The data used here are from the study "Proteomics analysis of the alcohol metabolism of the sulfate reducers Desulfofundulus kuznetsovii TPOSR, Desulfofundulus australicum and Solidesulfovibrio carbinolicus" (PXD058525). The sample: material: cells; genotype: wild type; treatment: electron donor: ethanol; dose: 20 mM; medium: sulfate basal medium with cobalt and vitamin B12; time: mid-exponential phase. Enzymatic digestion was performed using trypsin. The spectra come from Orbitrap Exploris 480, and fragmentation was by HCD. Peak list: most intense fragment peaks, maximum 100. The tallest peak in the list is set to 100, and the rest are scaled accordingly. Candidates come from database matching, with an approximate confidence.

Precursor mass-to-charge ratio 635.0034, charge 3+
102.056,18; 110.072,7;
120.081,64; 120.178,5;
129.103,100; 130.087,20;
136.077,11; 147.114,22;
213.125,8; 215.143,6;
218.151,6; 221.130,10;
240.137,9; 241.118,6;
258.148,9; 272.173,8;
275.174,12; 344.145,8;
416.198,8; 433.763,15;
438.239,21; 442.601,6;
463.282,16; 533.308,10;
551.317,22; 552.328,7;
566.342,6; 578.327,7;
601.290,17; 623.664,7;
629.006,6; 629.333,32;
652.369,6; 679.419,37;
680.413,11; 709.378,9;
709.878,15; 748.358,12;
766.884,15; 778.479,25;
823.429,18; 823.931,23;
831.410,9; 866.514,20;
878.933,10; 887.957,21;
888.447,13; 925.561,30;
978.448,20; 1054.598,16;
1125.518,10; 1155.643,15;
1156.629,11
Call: KEIDDFTEFVKIYGAK - near certain, 99%
Modified residues: none
Chemical formula: C89H135N19O27
Theoretical neutral mass: 1901.9775 Da
Error: +5.7 ppm
Matched intensity: 80%
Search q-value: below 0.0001
From protein: Aspartate--tRNA(Asp/Asn) ligase (aspS, A0A4P6HGZ5)
Location: 344-359
Observed mass: 1901.988 Da
Order taken from the database: none
Assigned peaks:
mz,ion
129.103,y1-H2O
120.081,F immonium
679.419,y6
629.333,p-NH3 3+
925.561,y8
778.479,y7
823.931,y14 2+ isotope
147.114,y1
551.317,y5
438.239,y4
887.957,y15 2+
978.448,b8
130.087,y1-NH3
823.429,y14 2+
102.056,E immonium
601.290,b5
1054.598,y9
463.282,y8 2+
709.878,y12 2+ isotope
1155.643,y10
766.884,y13 2+
275.174,y3
748.358,b6
136.077,Y immonium
1125.518,b9
709.378,y12 2+
240.137,b2-H2O
258.148,b2
416.198,b7-H2O 2+
344.145,internal-IDD
578.327,y10 2+
218.151,y2
629.006,p-H2O 3+
241.118,b2-NH3